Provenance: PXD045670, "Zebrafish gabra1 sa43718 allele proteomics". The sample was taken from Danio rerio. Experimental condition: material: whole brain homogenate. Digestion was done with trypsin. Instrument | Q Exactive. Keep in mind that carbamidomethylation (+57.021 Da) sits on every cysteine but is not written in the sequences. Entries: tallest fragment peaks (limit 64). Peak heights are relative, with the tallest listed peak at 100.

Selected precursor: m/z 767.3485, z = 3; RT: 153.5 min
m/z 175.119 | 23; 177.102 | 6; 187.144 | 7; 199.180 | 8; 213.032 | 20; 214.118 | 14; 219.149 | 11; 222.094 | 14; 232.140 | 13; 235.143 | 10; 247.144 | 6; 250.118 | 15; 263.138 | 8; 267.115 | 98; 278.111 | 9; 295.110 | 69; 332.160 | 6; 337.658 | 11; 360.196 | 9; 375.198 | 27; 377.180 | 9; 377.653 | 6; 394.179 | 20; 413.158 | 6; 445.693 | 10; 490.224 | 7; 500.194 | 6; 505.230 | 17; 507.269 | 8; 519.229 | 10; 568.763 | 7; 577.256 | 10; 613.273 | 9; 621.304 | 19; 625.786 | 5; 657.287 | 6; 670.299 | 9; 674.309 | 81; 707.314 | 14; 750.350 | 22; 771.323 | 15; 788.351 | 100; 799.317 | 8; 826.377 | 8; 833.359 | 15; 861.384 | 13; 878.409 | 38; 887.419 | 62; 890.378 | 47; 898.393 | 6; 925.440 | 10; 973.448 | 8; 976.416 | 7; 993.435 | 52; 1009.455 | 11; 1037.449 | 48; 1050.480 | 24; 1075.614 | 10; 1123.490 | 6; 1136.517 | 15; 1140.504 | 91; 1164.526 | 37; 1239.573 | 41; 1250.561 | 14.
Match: M[Oxidation]AGHSLGYGFVNYVNPSDAER, 0.99
Modifications: oxidation on M1; Formula: C100H146N28O33S; Calculated mass: 2299.0328 Da; Error: -4.0 ppm; Bond coverage: 16 of 20; Protein match: ELAV-like protein (elavl1b, A0A2R8QTX4); Residues: 92-112; Organism: Danio rerio; Observed mass: 2299.024 Da
Peak identities: 175.119 (y1), 375.198 (y3), 490.224 (y4), 577.256 (y5), 674.309 (y6), 337.658 (y6²⁺), 788.351 (y7), 887.419 (y8), 1050.480 (y9), 1164.526 (y10), 413.158 (b4), 500.194 (b5), 613.273 (b6), 670.299 (b7), 833.359 (b8), 890.378 (b9), 445.693 (b9²⁺), 1037.449 (b10), 519.229 (b10²⁺), 1136.517 (b11), 568.763 (b11²⁺), 1250.561 (b12), 625.786 (b12²⁺), 707.314 (b13²⁺), 657.287 (y6-NH3), 771.323 (y7-NH3), 826.377 (b9-CH4SO), 973.448 (b10-CH4SO), 1009.455 (a10), 214.118 (internal VN), 219.149 (internal FV-CO), 235.143 (internal YV-CO), 247.144 (internal FV), 250.118 (internal NY-CO), 263.138 (internal YV), 278.111 (internal NY), 377.180 (internal VNY)
Probably co-isolated: MYVFDQENFQGR, 2+, precursor 767.35. Ions: 232.140 (y2), 295.110 (b2), 360.196 (y3), 394.179 (b3), 507.269 (y4), 750.350 (y6), 878.409 (y7), 993.435 (y8), 1140.504 (y9), 1239.573 (y10)